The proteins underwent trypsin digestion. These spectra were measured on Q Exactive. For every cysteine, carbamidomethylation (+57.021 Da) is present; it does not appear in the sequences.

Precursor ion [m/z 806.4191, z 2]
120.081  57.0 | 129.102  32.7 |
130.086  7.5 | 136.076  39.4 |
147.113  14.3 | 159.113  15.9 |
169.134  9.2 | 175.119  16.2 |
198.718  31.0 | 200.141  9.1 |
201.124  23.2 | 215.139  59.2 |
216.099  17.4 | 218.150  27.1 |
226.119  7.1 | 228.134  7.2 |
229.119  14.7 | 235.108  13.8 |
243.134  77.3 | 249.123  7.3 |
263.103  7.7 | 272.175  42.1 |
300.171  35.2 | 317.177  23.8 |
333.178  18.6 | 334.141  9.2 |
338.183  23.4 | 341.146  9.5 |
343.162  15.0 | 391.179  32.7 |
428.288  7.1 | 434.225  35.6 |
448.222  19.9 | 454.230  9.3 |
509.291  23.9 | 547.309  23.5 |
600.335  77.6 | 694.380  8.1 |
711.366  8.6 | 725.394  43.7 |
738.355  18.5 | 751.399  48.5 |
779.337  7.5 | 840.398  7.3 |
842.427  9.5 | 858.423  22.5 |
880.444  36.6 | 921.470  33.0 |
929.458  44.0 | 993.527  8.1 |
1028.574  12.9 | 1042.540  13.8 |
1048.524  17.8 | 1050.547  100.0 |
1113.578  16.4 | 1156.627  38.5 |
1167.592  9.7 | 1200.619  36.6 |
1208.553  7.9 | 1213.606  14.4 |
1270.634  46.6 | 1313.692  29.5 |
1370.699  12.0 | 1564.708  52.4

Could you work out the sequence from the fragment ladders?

Precursor at m/z 806.4191 and 2+, hence neutral mass 1610.824 Da.

y series from the C-terminal end, starting value H2O + H+ (19.018):
y1 147.113: +128.095 = K
y2 218.150: +71.037 = A
y3 333.178: +115.028 = D
y4 434.225: +101.047 = T
y5 547.309: +113.084 = L/I
y6 694.380: +147.071 = F
y7 751.399: +57.019 = G
y8 880.444: +129.045 = E
y9 993.527: +113.083 = L/I
y10 1050.547: +57.020 = G
y11 1213.606: +163.059 = Y
y12 1270.634: +57.028 = G
Remainder from the last y ion to MH+: 341.20 = residues left unassigned

Reading, N- to C-terminus: [gap 341.20]GYGLEGFLTDAK (unresolved stretches are given as masses). L stands for leucine or isoleucine, which have the same mass.

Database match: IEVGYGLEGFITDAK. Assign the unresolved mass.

IEV weighs 341.195, for the gap of 341.20.
Calculated mass 1610.819 Da; observed 1610.824 Da.

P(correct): 0.99
Assigned peaks: 147.113 y1, 218.150 y2, 333.178 y3, 434.225 y4, 547.309 y5, 694.380 y6, 751.399 y7, 880.444 y8, 993.527 y9, 1050.547 y10, 1213.606 y11, 1270.634 y12, 243.134 b2, 129.102 y1-H2O, 130.086 y1-NH3, 200.141 y2-H2O, 201.124 y2-NH3, 215.139 a2, 229.119 EV internal, 334.141 EGF internal, 120.081 immonium F, 136.076 immonium Y
Probable co-eluting peptide: WLLSALAEEPENIK/2 at m/z 806.93, with 300.171 b2, 600.335 y5, 858.423 y7, 929.458 y8, 1042.540 y9, 1113.578 y10, 1200.619 y11, 1313.692 y12